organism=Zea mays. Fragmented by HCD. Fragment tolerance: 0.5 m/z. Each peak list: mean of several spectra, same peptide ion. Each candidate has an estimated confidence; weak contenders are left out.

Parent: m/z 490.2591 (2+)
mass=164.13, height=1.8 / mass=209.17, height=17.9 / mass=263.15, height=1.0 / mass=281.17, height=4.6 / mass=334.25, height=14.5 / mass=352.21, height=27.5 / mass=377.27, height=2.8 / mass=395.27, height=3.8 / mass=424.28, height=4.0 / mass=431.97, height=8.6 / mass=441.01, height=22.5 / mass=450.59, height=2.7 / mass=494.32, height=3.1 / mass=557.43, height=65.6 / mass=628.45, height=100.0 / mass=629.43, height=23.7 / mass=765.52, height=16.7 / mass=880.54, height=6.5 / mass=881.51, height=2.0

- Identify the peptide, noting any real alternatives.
  VDHAVWPR
ID confidence: 0.99

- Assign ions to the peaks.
  334.25  b3-H2O
352.21  b3
395.27  a4
431.97  y7-H2O++
441.01  y7++
494.32  a5
557.43  y4
628.45  y5
629.43  y5 13C
765.52  y6
880.54  y7
881.51  y7 13C

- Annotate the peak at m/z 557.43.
  Ion: y4. m/z: 557.43. Corresponds to the last 4 residues (VWPR), charge 1+.